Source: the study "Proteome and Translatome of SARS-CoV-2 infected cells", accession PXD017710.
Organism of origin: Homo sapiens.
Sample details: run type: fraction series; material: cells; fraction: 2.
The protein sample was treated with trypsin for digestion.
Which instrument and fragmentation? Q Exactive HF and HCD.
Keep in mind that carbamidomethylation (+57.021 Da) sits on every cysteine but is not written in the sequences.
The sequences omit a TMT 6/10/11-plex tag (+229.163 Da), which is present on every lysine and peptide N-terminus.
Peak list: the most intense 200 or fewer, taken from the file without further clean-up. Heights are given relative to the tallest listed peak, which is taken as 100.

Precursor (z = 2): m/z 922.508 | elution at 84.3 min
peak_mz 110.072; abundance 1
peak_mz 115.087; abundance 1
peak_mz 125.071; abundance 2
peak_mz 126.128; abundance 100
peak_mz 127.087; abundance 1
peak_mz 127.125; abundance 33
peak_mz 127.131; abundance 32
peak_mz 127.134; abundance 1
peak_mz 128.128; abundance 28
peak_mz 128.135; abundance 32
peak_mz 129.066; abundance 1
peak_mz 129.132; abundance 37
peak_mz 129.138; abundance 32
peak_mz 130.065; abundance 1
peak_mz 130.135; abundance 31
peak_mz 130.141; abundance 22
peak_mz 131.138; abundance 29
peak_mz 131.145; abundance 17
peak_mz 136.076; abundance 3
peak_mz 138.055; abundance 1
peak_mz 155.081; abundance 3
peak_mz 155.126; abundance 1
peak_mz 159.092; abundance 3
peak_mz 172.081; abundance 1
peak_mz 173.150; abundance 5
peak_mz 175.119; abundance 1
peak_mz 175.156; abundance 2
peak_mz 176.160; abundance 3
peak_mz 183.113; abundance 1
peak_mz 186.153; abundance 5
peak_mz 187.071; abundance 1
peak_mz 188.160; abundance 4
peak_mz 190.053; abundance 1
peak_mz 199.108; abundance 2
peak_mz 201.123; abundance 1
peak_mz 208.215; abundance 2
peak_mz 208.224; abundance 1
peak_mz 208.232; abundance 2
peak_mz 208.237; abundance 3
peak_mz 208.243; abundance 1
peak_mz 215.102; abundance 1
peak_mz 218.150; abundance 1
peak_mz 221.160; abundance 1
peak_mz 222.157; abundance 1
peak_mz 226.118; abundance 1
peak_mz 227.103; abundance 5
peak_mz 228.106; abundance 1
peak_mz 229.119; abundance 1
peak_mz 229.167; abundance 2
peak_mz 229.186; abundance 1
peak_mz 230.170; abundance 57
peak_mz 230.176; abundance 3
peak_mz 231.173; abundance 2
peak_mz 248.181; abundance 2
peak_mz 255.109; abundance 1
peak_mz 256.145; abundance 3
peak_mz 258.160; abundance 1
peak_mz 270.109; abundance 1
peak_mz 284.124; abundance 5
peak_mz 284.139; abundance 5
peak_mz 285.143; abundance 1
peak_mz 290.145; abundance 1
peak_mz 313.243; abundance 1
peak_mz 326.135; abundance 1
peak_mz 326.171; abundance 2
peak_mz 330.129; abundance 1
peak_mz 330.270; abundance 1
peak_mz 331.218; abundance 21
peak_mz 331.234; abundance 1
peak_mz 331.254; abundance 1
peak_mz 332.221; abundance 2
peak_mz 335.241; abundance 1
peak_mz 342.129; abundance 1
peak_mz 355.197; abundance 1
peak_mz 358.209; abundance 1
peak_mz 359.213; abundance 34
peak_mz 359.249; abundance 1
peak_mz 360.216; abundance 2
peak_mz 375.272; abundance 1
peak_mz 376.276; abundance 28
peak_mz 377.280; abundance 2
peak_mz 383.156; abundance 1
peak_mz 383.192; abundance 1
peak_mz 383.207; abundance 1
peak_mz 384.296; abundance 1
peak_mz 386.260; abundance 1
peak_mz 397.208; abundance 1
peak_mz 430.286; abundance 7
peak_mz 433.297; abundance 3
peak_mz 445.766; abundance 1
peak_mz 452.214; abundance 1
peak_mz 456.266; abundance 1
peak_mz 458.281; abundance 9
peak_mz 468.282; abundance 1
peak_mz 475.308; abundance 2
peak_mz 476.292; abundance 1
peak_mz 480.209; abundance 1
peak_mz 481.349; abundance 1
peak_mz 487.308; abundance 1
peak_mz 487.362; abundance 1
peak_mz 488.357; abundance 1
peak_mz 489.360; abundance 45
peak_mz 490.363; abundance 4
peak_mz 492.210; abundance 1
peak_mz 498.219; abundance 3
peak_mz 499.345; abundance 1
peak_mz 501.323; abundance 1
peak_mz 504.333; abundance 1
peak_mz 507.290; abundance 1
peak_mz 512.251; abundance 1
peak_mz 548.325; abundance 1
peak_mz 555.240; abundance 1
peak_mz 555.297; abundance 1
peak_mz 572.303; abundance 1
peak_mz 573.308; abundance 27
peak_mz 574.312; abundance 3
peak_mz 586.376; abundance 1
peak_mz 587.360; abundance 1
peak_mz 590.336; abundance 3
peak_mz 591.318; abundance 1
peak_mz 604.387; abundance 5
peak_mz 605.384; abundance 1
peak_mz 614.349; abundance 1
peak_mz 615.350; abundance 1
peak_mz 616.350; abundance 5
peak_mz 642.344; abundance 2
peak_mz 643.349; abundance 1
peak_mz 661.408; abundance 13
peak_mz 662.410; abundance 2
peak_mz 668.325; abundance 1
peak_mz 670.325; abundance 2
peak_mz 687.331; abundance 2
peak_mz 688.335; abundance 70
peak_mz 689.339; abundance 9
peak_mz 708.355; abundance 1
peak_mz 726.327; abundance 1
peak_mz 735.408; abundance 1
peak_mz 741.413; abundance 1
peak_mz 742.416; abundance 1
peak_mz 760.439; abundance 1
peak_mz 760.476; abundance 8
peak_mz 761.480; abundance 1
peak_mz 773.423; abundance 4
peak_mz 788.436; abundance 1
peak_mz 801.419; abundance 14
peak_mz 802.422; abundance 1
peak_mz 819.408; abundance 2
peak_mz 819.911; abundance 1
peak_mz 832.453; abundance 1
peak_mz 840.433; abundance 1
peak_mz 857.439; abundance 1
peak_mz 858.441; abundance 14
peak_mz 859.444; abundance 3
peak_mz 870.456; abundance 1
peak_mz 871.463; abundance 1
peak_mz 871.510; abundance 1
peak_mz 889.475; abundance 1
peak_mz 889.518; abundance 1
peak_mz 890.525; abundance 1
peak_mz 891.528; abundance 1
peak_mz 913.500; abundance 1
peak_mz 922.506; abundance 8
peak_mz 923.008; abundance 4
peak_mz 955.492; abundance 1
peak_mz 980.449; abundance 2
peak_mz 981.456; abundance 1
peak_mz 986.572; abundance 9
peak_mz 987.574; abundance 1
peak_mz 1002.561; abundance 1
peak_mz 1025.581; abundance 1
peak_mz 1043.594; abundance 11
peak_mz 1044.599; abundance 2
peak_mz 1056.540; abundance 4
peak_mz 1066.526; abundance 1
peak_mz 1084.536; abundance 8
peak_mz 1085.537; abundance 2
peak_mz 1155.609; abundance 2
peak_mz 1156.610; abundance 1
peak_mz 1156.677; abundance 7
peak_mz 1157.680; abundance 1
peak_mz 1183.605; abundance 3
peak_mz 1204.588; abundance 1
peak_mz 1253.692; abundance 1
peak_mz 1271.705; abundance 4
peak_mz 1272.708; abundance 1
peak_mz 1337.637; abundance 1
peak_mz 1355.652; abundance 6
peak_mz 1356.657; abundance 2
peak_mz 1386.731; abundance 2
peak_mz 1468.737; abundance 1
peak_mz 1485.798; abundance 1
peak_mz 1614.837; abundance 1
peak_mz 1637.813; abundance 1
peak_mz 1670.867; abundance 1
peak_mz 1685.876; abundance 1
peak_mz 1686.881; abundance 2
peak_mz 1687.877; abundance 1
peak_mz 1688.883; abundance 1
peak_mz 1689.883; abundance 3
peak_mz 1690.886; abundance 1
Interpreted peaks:
mz,ion
376.276,y1
489.360,y2
604.387,y3
661.408,y4
760.476,y5
889.518,y6
986.572,y7
1043.594,y8
1156.677,y9
1271.705,y10
1386.731,y11
1485.798,y12
359.213,b1
458.281,b2
573.308,b3
688.335,b4
801.419,b5
858.441,b6
955.492,b7
1084.536,b8
1183.605,b9
1355.652,b11
1468.737,b12
359.249,y1-NH3
586.376,y3-H2O
587.360,y3-NH3
871.510,y6-H2O
1025.581,y8-H2O
1253.692,y10-H2O
555.297,b3-H2O
670.325,b4-H2O
840.433,b6-H2O
1066.526,b8-H2O
1337.637,b11-H2O
331.218,a1
430.286,a2
773.423,a5
1056.540,a8
1155.609,a9
913.500,prec-H2O^2
922.506,prec^2
127.087,GP-CO internal
155.081,GP internal
199.108,PE-CO internal
201.123,DL-CO internal
215.102,VD internal
227.103,PE internal
229.119,DL internal
284.124,GPE internal
326.171,PEV internal
330.129,VDD internal
383.192,DLGP internal
397.208,LGPE internal
498.219,PEVGD internal
230.170,whole tag
126.128,reporter ion
127.125,reporter ion
127.131,reporter ion
127.134,reporter ion
128.128,reporter ion
128.135,reporter ion
129.132,reporter ion
129.138,reporter ion
130.135,reporter ion
130.141,reporter ion
131.138,reporter ion
131.145,reporter ion
228.106,PE internal 13C
231.173,whole tag 13C
332.221,a1 13C
360.216,b1 13C
377.280,y1 13C
490.363,y2 13C
574.312,b3 13C
605.384,y3 13C
662.410,y4 13C
689.339,b4 13C
761.480,y5 13C
802.422,b5 13C
859.444,b6 13C
890.525,y6 13C
891.528,y6 13C2
923.008,prec^2 13C
987.574,y7 13C
1044.599,y8 13C
1085.537,b8 13C
1156.610,a9 13C
1157.680,y9 13C
1272.708,y10 13C
1356.657,b11 13C
Interpretation: EVDDLGPEVGDIK
Chance of being right: 0.99
PTMs: only the fixed ones | Calculated mass: 1842.9981 Da | Source protein: ATP-dependent RNA helicase DHX15 (DHX15, O43143) | Order not shown by the fragments: none